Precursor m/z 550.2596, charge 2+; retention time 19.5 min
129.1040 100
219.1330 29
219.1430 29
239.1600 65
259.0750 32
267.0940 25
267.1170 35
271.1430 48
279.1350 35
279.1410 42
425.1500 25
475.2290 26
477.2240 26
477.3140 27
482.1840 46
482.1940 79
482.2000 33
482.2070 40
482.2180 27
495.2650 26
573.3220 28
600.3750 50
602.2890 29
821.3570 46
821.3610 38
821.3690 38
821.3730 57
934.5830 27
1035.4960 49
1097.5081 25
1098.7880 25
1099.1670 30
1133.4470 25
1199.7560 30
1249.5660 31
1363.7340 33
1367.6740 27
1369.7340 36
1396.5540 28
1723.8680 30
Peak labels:
279.14	y_2
482.20	b_4
821.37	b_7
Potential peptides:
  HETNPLEM(ox)L (very likely)
Modifications: oxidation on M8
Calculated mass: 1098.5016 Da
Share of listed intensity explained: 8%
Cleavages seen: 2 of 8
Organism: Homo sapiens

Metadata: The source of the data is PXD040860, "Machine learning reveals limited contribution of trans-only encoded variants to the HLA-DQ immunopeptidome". This one is from Homo sapiens. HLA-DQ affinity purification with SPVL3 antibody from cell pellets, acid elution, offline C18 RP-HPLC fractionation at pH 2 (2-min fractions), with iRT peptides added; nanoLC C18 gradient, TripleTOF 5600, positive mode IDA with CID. Experimental condition: run type: fraction series; strain: IHW09084; material: HLA-homozygous B lymphoblastoid cells; medium: RPMI with 15% fetal bovine serum and sodium pyruvate; extract: HLA-DQ-bound peptides (SPVL3 antibody affinity eluate); fraction: RP-HPLC fraction 23. Keep in mind that nobody digested this sample with a protease before measuring it. Data were collected on TripleTOF 5600.